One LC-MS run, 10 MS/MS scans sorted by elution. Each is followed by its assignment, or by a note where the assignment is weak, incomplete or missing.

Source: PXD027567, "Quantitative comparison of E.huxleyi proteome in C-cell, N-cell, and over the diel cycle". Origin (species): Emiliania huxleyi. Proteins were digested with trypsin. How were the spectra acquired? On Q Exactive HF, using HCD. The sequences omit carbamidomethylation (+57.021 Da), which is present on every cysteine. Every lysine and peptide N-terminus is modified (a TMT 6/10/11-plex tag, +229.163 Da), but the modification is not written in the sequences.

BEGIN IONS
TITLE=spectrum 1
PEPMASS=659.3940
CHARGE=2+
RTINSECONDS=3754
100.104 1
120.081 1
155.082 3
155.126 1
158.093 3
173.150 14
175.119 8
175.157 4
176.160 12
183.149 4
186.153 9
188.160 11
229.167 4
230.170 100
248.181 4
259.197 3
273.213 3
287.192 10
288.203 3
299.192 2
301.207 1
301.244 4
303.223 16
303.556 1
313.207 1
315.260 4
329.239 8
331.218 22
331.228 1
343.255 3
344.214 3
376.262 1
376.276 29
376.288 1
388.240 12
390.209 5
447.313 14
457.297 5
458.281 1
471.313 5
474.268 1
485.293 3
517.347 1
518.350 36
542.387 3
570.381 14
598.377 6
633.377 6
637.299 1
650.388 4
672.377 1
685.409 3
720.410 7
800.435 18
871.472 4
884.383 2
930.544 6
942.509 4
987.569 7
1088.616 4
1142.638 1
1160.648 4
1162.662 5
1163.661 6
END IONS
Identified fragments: 230.170 -> tag ion, 518.350 -> y(3), 376.276 -> y(1), 331.218 -> b(1), 800.435 -> b(6), 303.223 -> a(1), 447.313 -> y(2), 570.381 -> a(4), 388.240 -> b(2), 987.569 -> y(8), 720.410 -> y(5), 598.377 -> b(4), 930.544 -> y(7), 633.377 -> y(4), 457.297 -> a(3), 871.472 -> b(7), 942.509 -> b(8), 650.388 -> parent-H2O^2, 685.409 -> b(5), 155.082 -> int. GP, 485.293 -> b(3)
First choice: TGPLSDAAK
Estimated probability: 99%
Bond coverage: 8 of 8

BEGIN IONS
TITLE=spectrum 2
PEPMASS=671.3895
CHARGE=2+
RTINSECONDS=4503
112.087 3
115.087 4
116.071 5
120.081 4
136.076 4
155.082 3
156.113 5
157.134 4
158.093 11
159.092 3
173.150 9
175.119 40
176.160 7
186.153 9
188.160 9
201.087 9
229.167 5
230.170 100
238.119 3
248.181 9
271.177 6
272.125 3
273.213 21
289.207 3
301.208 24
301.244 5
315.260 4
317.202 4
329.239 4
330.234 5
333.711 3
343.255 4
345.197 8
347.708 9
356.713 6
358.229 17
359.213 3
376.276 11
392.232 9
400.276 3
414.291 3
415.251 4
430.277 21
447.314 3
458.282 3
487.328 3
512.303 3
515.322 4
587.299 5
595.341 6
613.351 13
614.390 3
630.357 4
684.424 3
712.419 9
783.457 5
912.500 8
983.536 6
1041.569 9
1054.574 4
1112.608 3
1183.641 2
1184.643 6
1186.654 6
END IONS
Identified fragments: 230.170 -> tag ion, 175.119 -> y(1), 301.208 -> b(1), 273.213 -> a(1), 430.277 -> y(4), 358.229 -> b(2), 613.351 -> b(5), 158.093 -> y(1)-NH3, 712.419 -> b(6), 1041.569 -> y(11), 912.500 -> b(8), 983.536 -> b(9), 595.341 -> b(5)-H2O, 271.177 -> y(2)-NH3, 783.457 -> b(7), 330.234 -> a(2), 1054.574 -> b(10), 630.357 -> y(6), 112.087 -> R-NH3 immonium, 512.303 -> b(4), 684.424 -> a(6), 272.125 -> int. AEA
First choice: AGPGTVAEAAIR
Estimated probability: 99%
Bond coverage: 10 of 11

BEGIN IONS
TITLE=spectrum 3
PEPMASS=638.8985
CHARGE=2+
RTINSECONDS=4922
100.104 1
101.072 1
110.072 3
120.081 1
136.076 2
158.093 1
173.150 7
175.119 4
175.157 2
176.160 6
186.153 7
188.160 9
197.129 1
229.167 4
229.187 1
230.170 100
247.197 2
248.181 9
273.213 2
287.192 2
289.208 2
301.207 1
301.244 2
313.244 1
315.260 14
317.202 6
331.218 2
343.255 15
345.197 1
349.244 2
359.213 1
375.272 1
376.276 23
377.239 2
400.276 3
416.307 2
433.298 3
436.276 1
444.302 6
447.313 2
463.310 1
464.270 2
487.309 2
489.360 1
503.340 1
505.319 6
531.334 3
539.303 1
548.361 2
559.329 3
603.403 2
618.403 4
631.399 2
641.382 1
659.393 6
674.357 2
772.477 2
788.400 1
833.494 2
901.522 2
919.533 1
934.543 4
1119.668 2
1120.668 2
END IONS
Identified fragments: 230.170 -> tag ion, 376.276 -> y(1), 343.255 -> b(1), 315.260 -> a(1), 659.393 -> b(4), 505.319 -> y(2), 444.302 -> b(2), 934.543 -> y(6), 618.403 -> y(3), 531.334 -> b(3), 833.494 -> y(5), 772.477 -> b(5), 901.522 -> b(6), 631.399 -> a(4), 487.309 -> y(2)-H2O, 416.307 -> a(2), 101.072 -> Q immonium, 641.382 -> b(4)-H2O, 503.340 -> a(3)
First choice: LTSQIEK
Estimated probability: 99%
Bond coverage: 6 of 6

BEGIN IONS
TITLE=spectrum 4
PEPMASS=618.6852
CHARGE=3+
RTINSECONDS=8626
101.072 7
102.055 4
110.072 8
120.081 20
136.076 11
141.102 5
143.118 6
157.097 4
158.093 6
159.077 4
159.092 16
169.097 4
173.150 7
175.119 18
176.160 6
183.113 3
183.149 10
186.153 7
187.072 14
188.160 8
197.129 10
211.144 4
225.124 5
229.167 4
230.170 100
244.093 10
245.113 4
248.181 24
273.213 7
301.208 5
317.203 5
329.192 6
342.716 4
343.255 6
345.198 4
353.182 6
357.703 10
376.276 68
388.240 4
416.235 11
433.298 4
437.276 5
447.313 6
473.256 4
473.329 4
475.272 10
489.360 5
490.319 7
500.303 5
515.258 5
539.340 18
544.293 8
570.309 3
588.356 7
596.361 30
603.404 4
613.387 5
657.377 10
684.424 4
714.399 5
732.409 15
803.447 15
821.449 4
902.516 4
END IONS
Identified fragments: 230.170 -> tag ion, 376.276 -> y(1), 596.361 -> y(3), 539.340 -> y(2), 803.447 -> b(7), 732.409 -> b(6), 136.076 -> Y immonium, 475.272 -> b(3), 244.093 -> int. GEG, 657.377 -> b(5)-H2O, 588.356 -> b(4), 317.203 -> b(1), 714.399 -> b(6)-H2O, 388.240 -> b(2), 102.055 -> E immonium, 902.516 -> b(8)
First choice: SASLSGAVGEGLGYK
Estimated probability: 99%
Bond coverage: 10 of 14

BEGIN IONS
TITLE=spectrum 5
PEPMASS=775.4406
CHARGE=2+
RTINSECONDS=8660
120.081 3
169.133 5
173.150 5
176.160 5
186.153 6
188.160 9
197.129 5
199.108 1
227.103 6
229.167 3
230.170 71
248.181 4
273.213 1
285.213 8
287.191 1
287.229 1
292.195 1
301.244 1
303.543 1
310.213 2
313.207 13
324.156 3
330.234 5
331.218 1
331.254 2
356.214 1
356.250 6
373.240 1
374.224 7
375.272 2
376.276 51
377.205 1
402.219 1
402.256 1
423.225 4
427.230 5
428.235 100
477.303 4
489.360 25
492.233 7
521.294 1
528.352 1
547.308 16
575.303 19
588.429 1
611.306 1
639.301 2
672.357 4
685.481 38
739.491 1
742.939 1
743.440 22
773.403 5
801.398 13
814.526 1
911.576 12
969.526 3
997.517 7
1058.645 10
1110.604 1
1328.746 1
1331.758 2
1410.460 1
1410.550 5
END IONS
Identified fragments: 428.235 -> b(2)-CH4SO, 230.170 -> tag ion, 376.276 -> y(1), 685.481 -> y(4), 489.360 -> y(2), 743.440 -> parent-CH4SO^2, 575.303 -> b(3)-CH4SO, 801.398 -> b(5)-CH4SO, 911.576 -> y(6), 1058.645 -> y(7), 492.233 -> b(2), 997.517 -> b(7)-CH4SO, 672.357 -> b(4)-CH4SO, 423.225 -> int. PEPV, 120.081 -> F immonium, 324.156 -> int. PEP, 639.301 -> b(3), 310.213 -> int. PVI, 1110.604 -> b(8)-CH4SO, 611.306 -> a(3), 377.205 -> b(1), 814.526 -> y(5), 588.429 -> y(3)
First choice: M[+15.9949]DFPEPVIK
Estimated probability: 99%
Bond coverage: 8 of 8

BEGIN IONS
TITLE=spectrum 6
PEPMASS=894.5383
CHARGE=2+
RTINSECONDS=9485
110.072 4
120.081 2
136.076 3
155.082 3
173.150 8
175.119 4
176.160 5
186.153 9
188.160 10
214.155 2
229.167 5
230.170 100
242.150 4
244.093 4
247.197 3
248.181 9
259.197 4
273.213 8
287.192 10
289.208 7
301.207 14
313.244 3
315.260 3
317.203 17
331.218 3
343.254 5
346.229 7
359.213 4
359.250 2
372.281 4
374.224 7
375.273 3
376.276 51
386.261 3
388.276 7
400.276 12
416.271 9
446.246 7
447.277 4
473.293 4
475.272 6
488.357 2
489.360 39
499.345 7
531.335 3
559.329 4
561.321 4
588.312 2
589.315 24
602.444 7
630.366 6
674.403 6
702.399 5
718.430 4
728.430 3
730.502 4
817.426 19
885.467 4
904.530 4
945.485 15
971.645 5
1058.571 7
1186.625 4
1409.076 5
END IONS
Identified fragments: 230.170 -> tag ion, 376.276 -> y(1), 489.360 -> y(2), 589.315 -> b(4), 817.426 -> b(6), 945.485 -> b(7), 287.192 -> b(1), 602.444 -> y(3), 374.224 -> b(2), 346.229 -> a(2), 1058.571 -> b(8), 475.272 -> b(3), 674.403 -> a(5), 971.645 -> y(6), 702.399 -> b(5), 447.277 -> a(3), 1186.625 -> b(9), 259.197 -> a(1), 561.321 -> a(4), 730.502 -> y(4), 359.250 -> y(1)-NH3
First choice: GSTNLDQIQIIK
Estimated probability: 99%
Bond coverage: 11 of 11

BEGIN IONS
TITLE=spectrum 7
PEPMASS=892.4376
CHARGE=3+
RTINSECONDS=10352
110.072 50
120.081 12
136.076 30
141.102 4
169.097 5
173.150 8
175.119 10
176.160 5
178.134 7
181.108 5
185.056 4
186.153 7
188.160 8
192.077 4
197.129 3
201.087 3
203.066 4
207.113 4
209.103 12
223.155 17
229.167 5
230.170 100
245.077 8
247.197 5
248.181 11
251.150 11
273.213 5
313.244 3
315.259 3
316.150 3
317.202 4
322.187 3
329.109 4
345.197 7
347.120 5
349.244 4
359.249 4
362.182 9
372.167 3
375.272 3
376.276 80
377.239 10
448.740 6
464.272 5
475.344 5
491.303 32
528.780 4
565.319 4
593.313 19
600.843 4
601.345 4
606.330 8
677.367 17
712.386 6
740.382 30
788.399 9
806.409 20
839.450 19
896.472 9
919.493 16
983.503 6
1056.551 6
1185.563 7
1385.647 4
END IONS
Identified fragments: 230.170 -> tag ion, 376.276 -> y(1), 110.072 -> H immonium, 491.303 -> y(2), 740.382 -> b(4), 136.076 -> Y immonium, 806.409 -> y(5), 839.450 -> b(5), 593.313 -> b(3), 223.155 -> int. HI-CO, 677.367 -> y(4), 919.493 -> y(6), 120.081 -> F immonium, 209.103 -> int. AH, 251.150 -> int. HI, 377.239 -> b(1), 896.472 -> b(6), 788.399 -> y(5)-H2O, 606.330 -> y(3), 245.077 -> int. DE, 1185.563 -> b(9), 983.503 -> b(7), 1056.551 -> y(7), 712.386 -> a(4), 464.272 -> b(2), 181.108 -> int. AH-CO, 347.120 -> int. GSSD, 349.244 -> a(1), 203.066 -> int. SD, 528.780 -> y(7)^2, 565.319 -> a(3), 185.056 -> int. SD-H2O, 1385.647 -> b(11), 359.249 -> y(1)-NH3, 372.167 -> int. YAH, 322.187 -> int. AHI, 201.087 -> int. EA
First choice: FSEFVGSSDEAYAHIEADDK
Estimated probability: 99%
Bond coverage: 16 of 19

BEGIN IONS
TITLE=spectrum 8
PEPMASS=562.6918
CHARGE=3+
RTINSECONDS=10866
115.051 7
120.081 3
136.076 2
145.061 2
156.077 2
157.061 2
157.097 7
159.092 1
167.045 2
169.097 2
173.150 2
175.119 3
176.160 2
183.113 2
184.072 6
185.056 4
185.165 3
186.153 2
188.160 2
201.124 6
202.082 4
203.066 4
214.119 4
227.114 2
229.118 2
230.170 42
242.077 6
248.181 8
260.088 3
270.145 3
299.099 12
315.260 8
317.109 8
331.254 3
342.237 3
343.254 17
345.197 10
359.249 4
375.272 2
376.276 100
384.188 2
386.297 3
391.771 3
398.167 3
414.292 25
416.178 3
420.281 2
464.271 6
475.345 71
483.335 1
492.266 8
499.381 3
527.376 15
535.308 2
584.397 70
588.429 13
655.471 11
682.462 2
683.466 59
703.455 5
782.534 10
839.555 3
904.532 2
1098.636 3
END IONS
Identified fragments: 376.276 -> y(1), 475.345 -> y(2), 584.397 -> b(4), 683.466 -> b(5), 230.170 -> tag ion, 414.292 -> b(2), 343.254 -> b(1), 527.376 -> b(3), 588.429 -> y(3), 655.471 -> a(5), 782.534 -> b(6), 317.109 -> int. GGSD, 315.260 -> a(1), 157.097 -> int. GV, 115.051 -> int. GG, 242.077 -> int. GSD-H2O, 201.124 -> int. DL-CO, 184.072 -> int. GGS-H2O, 703.455 -> y(4), 202.082 -> int. GGS, 214.119 -> int. VGG, 185.056 -> int. SD-H2O, 203.066 -> int. SD, 359.249 -> y(1)-NH3, 499.381 -> a(3), 260.088 -> int. GSD, 386.297 -> a(2), 839.555 -> b(7), 1098.636 -> b(10), 145.061 -> int. GS, 904.532 -> y(7), 229.118 -> int. DL
First choice: IAIGVVGGSDLVK
Estimated probability: 99%
Bond coverage: 11 of 12

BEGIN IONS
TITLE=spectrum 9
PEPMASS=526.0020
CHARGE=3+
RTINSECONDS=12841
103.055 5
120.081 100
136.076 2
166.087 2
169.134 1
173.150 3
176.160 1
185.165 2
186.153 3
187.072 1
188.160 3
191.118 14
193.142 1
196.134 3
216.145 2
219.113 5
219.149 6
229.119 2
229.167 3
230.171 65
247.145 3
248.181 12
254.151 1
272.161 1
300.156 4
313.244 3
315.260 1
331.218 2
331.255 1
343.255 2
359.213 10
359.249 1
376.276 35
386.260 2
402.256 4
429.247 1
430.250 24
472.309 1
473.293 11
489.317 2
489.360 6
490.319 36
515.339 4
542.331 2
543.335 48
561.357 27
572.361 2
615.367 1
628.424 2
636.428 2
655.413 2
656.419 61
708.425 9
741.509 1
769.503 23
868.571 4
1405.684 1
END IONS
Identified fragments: 120.081 -> F immonium, 230.171 -> tag ion, 656.419 -> b(4), 543.335 -> b(3), 490.319 -> y(2), 376.276 -> y(1), 561.357 -> y(3), 430.250 -> b(2), 769.503 -> b(5), 191.118 -> int. FA-CO, 473.293 -> y(2)-NH3, 359.213 -> b(1), 708.425 -> y(4), 219.149 -> int. VF-CO, 219.113 -> int. FA, 868.571 -> b(6), 515.339 -> a(3), 402.256 -> a(2), 247.145 -> int. VF, 628.424 -> a(4), 331.218 -> a(1), 359.249 -> y(1)-NH3, 472.309 -> y(2)-H2O, 741.509 -> a(5)
First choice: EAILLVFANK
Estimated probability: 70%
Close rivals: EALLLVFANK, 25%
These differ only by I and L, which have the same mass.

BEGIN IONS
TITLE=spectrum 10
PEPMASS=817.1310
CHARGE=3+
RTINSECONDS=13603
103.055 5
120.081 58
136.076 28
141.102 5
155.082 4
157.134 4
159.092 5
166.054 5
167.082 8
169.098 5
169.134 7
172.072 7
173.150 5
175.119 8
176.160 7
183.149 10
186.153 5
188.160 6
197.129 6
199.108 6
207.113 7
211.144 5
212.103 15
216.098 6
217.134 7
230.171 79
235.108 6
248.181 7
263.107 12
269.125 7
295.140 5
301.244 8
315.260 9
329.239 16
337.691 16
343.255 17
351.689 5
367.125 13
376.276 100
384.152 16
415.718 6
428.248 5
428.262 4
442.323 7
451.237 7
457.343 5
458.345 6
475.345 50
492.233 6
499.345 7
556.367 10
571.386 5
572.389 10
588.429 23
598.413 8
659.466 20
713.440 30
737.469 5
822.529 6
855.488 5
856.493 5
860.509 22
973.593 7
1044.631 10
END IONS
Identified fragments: 376.276 -> y(1), 230.171 -> tag ion, 120.081 -> F immonium, 475.345 -> y(2), 713.440 -> b(5), 136.076 -> Y immonium, 588.429 -> y(3), 860.509 -> b(6), 659.466 -> y(4), 384.152 -> int. PNGD, 329.239 -> b(1), 212.103 -> int. PN, 1044.631 -> b(8), 301.244 -> a(1), 598.413 -> b(4), 499.345 -> b(3), 973.593 -> b(7), 207.113 -> int. AY-CO, 269.125 -> int. PNG, 442.323 -> b(2), 172.072 -> int. NG, 235.108 -> int. AY, 822.529 -> y(5), 141.102 -> int. AP-CO, 169.098 -> int. AP
First choice: VLGVDFIAPNGDEAYALVK
Estimated probability: 99%
Bond coverage: 13 of 18